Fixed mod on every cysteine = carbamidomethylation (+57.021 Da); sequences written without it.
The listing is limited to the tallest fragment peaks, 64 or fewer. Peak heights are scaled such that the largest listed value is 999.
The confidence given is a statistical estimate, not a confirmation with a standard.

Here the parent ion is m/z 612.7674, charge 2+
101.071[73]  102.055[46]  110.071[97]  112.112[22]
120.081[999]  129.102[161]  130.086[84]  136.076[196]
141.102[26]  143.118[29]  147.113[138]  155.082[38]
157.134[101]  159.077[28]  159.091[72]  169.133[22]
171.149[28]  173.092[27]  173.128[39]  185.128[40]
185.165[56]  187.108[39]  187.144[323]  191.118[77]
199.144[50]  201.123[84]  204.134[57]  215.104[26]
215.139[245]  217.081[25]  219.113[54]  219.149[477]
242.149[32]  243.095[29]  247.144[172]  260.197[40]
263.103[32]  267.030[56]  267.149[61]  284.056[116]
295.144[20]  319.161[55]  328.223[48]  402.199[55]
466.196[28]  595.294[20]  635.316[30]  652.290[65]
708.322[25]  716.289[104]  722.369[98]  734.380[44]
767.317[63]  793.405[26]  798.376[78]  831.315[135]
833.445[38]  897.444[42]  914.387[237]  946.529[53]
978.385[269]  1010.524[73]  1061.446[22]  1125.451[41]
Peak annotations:
147.113,y(1)
204.134,y(2)
319.161,y(3)
466.196,y(4)
716.289,y(6)
831.315,y(7)
978.385,y(8)
1125.451,y(9)
247.144,b(2)
129.102,y(1)-H2O
130.086,y(1)-NH3
187.108,y(2)-NH3
402.199,y(4)-CH4SO
652.290,y(6)-CH4SO
767.317,y(7)-CH4SO
914.387,y(8)-CH4SO
219.149,a(2)
263.103,int. FD
267.149,int. FF-CO
295.144,int. FF
120.081,immonium F
136.076,immonium Y
Proposed sequence: VFFDSYM(+15.99)DGK
Conf.: 99%
Calculated monoisotopic mass: 1223.5169 Da | Precursor mass error: +2.8 ppm | Bonds covered: 8 of 9 | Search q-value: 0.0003 | Protein match: Glutathione S-transferase omega (gsto2, A0AB32T4I1) | Taxon: Danio rerio | Neutral mass: 1223.520 Da

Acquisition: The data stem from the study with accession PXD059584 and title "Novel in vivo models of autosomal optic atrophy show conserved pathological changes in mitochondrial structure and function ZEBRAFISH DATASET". Sample origin: Danio rerio. Recorded for this sample: material: larval heads. Digestion enzyme: trypsin. The instrument in this experiment was Q Exactive. Where isotope peaks gave a fragment's charge, it was converted to its singly charged m/z.